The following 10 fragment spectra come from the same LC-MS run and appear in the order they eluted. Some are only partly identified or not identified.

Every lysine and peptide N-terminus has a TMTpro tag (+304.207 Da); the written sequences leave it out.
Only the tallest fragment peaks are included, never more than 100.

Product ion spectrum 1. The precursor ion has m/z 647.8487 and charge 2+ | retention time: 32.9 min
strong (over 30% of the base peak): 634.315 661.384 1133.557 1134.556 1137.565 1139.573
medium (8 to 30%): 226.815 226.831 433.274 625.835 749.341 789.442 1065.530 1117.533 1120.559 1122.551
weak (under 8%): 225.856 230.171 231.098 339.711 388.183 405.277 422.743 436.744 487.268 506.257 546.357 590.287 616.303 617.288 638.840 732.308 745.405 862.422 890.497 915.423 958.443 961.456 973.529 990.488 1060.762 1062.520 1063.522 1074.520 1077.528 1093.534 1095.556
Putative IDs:
* QLDQTTQ[+0.9840]R 99%
Calculated mass: 1293.6849 Da
Matched peaks: {"506.257": "y4", "634.315": "y5 +Q", "749.341": "y6 +D", "862.422": "y7 +L", "433.274": "b1 +Q", "546.357": "b2 +L", "661.384": "b3 +D", "789.442": "b4 +Q", "890.497": "b5 +T", "388.183": "y3-NH3", "616.303": "y5-H2O", "617.288": "y5-NH3", "973.529": "b6-H2O", "405.277": "a1", "638.840": "p-H2O++"}

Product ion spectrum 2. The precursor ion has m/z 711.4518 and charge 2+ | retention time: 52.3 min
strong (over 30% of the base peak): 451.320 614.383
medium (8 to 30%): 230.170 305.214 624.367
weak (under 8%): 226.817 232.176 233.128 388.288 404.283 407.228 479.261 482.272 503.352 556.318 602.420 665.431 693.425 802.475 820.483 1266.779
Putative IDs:
* VVVP[+15.9949]AQGK 40%
* other 60%
Matched peaks: {"451.320": "y1 +K", "820.483": "y5", "404.283": "b1 +V", "503.352": "b2 +V", "602.420": "b3 +V", "305.214": "whole tag"}

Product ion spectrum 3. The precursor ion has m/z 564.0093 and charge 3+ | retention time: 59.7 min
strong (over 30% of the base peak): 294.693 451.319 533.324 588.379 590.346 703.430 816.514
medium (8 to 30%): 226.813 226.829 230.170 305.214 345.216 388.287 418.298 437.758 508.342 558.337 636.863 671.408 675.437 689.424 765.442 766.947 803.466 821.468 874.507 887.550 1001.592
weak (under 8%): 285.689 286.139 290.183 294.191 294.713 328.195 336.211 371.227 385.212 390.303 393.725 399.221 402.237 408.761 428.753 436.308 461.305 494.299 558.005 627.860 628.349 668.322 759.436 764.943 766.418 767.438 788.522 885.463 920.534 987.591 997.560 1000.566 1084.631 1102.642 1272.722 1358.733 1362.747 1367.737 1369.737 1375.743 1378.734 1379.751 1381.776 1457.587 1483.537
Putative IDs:
* LN[+0.9840]GLIANTHK 99%
Calculated mass: 1689.0071 Da
Organism: Bdellovibrio bacteriovorus
Matched peaks: {"451.319": "y1 +K", "588.379": "y2 +H", "294.693": "y2++", "689.424": "y3 +T", "345.216": "y3++", "803.466": "y4 +N", "402.237": "y4++", "874.507": "y5 +A", "437.758": "y5++", "987.591": "y6 +I", "494.299": "y6++", "1272.722": "y9 +N[+0.9840]GL", "636.863": "y9++", "418.298": "b1 +L", "533.324": "b2 +N[+0.9840]", "590.346": "b3 +G", "703.430": "b4 +L", "816.514": "b5 +I", "887.550": "b6 +A", "1001.592": "b7 +N", "1102.642": "b8 +T", "671.408": "y3-H2O", "336.211": "y3-H2O++", "393.725": "y4-NH3++", "428.753": "y5-H2O++", "627.860": "y9-H2O++", "628.349": "y9-NH3++", "1084.631": "b8-H2O", "390.303": "a1", "675.437": "a4", "788.522": "a5", "558.005": "p-H2O+++", "558.337": "p-NH3+++", "286.139": "int. N[+0.9840]GL", "399.221": "int. N[+0.9840]GLI", "305.214": "whole tag"}

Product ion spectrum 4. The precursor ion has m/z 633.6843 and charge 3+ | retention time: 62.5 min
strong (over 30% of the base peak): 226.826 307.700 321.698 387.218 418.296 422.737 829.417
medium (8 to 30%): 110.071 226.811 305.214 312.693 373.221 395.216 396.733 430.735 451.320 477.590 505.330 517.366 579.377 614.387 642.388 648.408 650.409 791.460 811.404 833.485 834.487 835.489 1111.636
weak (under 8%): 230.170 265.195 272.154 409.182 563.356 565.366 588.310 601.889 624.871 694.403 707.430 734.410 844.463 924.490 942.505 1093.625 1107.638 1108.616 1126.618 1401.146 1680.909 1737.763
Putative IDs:
* ISHMALLP[+15.9949]QGQVER 75%
* other 25%
Matched peaks: {"588.310": "y5", "829.417": "y7 +P[+15.9949]Q", "942.505": "y8 +L", "1126.618": "y10 +AL", "418.296": "b1 +I", "505.330": "b2 +S", "642.388": "b3 +H", "321.698": "b3++", "387.218": "b4++ +M", "844.463": "b5 +A", "422.737": "b5++", "811.404": "y7-H2O", "924.490": "y8-H2O", "1108.616": "y10-H2O", "312.693": "b3-H2O++", "614.387": "a3", "110.071": "H immonium", "305.214": "whole tag"}

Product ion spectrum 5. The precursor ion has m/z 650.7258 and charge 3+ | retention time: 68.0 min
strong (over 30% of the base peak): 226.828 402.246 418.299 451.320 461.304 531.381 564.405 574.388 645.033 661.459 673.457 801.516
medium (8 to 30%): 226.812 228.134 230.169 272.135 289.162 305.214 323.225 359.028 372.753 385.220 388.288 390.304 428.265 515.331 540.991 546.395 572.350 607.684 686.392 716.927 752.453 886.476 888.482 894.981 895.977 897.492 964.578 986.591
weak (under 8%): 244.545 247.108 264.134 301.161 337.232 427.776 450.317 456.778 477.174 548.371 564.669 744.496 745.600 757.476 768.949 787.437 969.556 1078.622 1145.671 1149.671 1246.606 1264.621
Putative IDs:
* GVIVQYGGQT[-18.0106]PLK 90%
Calculated mass: 1949.1595 Da
Matched peaks: {"451.320": "y1 +K", "564.405": "y2 +L", "661.459": "y3 +P", "744.496": "y4 +T[-18.0106]", "372.753": "y4++", "986.591": "y7 +GGQ", "461.304": "b2 +GV", "574.388": "b3 +I", "673.457": "b4 +V", "801.516": "b5 +Q", "964.578": "b6 +Y", "1078.622": "b8 +GG", "427.776": "y5-H2O++", "428.265": "y5-NH3++", "456.778": "y6-NH3++", "546.395": "a3", "228.134": "int. VQ", "305.214": "whole tag"}

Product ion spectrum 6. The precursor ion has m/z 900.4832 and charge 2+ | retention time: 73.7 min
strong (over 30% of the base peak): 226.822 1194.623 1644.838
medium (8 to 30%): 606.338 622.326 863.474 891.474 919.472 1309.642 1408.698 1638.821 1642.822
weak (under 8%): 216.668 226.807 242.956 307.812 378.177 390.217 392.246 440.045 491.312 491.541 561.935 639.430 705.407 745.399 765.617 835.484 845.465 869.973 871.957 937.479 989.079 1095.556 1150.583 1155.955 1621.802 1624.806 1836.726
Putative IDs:
* SVDVGTW[+15.9949]IAGVGYR 40%
* other 60%
Matched peaks: {"622.326": "y6", "937.479": "y8 +W[+15.9949]I", "1095.556": "y10 +GT", "1194.623": "y11 +V", "1309.642": "y12 +D", "1408.698": "y13 +V", "392.246": "b1 +S", "491.312": "b2 +V", "606.338": "b3 +D", "705.407": "b4 +V", "863.474": "b6 +GT", "378.177": "y3-NH3", "845.465": "b6-H2O", "835.484": "a6", "891.474": "p-H2O++"}

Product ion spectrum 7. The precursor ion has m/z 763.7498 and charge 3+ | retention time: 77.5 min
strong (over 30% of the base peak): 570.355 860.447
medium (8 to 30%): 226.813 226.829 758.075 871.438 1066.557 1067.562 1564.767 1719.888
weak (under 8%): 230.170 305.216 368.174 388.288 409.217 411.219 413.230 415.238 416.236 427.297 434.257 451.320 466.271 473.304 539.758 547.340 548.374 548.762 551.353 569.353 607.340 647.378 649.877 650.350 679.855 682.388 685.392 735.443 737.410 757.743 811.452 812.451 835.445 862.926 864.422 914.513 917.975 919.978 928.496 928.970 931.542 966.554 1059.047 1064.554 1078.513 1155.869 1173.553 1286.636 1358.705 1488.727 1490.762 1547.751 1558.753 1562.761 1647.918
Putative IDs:
* EIPMRPGQLFMDPK plus a sodium ion in place of a proton (+21.982 Da), site not determined 90%
Matched peaks: {"451.320": "y1 +K", "548.374": "y2 +P", "1358.705": "y9", "679.855": "y9++", "928.496": "y13++", "434.257": "b1 +E", "547.340": "b2 +I", "931.542": "b5 +PMR", "466.271": "b5++", "607.340": "b8++ +PGQ", "737.410": "b10++ +LF", "871.438": "b12++ +MD[+21.9819]", "914.513": "b5-NH3", "862.926": "b12-NH3++", "757.743": "p-H2O+++", "758.075": "p-NH3+++", "305.216": "whole tag"}

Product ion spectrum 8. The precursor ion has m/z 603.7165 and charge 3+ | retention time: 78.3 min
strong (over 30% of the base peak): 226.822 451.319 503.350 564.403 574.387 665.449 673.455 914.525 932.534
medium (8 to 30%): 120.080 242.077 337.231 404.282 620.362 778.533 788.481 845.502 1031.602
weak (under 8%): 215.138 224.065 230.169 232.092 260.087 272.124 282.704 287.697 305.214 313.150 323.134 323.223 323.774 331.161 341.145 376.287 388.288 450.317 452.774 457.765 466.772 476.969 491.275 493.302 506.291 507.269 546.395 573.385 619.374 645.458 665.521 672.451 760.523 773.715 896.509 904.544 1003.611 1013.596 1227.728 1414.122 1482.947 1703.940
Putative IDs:
* VVAVN[+0.9840]GSVLTIK 99%
Calculated mass: 1808.1268 Da
Organism: Bdellovibrio bacteriovorus
Matched peaks: {"451.319": "y1 +K", "564.403": "y2 +I", "282.704": "y2++", "665.449": "y3 +T", "778.533": "y4 +L", "404.282": "b1 +V", "503.350": "b2 +V", "574.387": "b3 +A", "673.455": "b4 +V", "788.481": "b5 +N[+0.9840]", "845.502": "b6 +G", "932.534": "b7 +S", "1031.602": "b8 +V", "760.523": "y4-H2O", "914.525": "b7-H2O", "1013.596": "b8-H2O", "1227.728": "b10-H2O", "376.287": "a1", "546.395": "a3", "645.458": "a4", "904.544": "a7", "1003.611": "a8", "215.138": "int. LT", "242.077": "int. N[+0.9840]GS-H2O", "260.087": "int. N[+0.9840]GS", "272.124": "int. VN[+0.9840]G", "305.214": "whole tag"}

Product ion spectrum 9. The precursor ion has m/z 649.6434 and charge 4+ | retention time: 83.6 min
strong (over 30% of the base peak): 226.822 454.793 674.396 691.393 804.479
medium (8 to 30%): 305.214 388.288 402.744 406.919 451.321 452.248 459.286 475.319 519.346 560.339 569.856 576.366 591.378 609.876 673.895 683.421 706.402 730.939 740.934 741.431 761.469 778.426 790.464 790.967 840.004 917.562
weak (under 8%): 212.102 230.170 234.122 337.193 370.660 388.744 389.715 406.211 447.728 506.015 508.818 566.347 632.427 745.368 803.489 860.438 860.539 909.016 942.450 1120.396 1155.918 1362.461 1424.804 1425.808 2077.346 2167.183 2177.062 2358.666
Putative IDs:
* GITDILVVDNLKDGT[-18.0106]K 70%
* GITDILVVDNLKD[-18.0106]GTK 15%
Matched peaks for the first candidate: {"451.321": "y1 +K", "591.378": "y3 +GT[-18.0106]", "706.402": "y4 +D", "569.856": "y5++ +K", "683.421": "y7++ +NL", "740.934": "y8++ +D", "790.464": "y9++ +V", "840.004": "y10++ +V", "560.339": "y10+++", "475.319": "b2 +GI", "576.366": "b3 +T", "691.393": "b4 +D", "804.479": "b5 +I", "917.562": "b6 +L", "305.214": "whole tag", "741.431": "y8++ isotope", "790.967": "y9++ isotope"}

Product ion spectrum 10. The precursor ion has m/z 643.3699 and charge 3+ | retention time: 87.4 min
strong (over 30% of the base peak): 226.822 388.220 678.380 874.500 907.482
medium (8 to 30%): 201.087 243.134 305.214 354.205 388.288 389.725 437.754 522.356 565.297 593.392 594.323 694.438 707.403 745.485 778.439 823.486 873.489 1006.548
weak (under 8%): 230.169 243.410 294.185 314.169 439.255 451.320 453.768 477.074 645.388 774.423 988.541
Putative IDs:
* W[+31.9898]ALAEVVETAKA 90%
Calculated mass: 1927.0912 Da
Organism: Bdellovibrio bacteriovorus
Matched peaks: {"522.356": "y2 +KA", "593.392": "y3 +A", "694.438": "y4 +T", "823.486": "y5 +E", "594.323": "b2 +W[+31.9898]A", "707.403": "b3 +L", "778.439": "b4 +A", "907.482": "b5 +E", "1006.548": "b6 +V", "988.541": "b6-H2O", "314.169": "int. LAE", "305.214": "whole tag"}

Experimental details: Cleavage enzyme: trypsin. The mass spectrometer was Orbitrap Fusion Lumos.